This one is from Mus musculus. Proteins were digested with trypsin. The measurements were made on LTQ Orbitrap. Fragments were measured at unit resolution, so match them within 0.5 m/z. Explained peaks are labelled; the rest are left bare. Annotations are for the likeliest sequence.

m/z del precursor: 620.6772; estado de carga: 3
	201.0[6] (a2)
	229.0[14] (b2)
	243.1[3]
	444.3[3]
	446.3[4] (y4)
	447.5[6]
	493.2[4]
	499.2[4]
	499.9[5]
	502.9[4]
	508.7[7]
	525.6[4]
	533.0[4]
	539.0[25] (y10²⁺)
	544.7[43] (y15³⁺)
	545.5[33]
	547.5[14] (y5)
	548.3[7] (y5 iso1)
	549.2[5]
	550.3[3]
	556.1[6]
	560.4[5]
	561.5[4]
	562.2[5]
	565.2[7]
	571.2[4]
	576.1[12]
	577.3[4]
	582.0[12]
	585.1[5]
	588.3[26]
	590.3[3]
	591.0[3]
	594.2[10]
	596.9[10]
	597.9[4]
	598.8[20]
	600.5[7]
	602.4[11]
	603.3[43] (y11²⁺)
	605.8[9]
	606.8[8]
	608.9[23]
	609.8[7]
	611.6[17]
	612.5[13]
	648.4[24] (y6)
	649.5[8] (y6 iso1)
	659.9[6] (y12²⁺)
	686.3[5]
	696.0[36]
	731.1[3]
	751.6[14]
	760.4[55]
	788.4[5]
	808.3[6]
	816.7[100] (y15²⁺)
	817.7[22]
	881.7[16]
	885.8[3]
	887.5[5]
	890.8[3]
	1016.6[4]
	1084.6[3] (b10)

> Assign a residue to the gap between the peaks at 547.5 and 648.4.
It works out to 100.9, which fits threonine (T) (residue mass 101.0).

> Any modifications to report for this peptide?
No modification to report.

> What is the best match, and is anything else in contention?
* VEIEANKSVNKTTGLTR [very high]

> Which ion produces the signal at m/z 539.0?
The peak at m/z 539.0 comes from y10²⁺, that is, the last 10 residues (SVNKTTGLTR), charge 2+.

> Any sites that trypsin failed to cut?
2, after K7 and K11.

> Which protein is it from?
PDZ domain-containing protein 8 (Pdzd8, B9EJ80), residues 913 to 929.

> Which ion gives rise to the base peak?
The peak at m/z 816.7 is assigned to y15²⁺, which represents the last 15 residues (IEANKSVNKTTGLTR), charge 2+.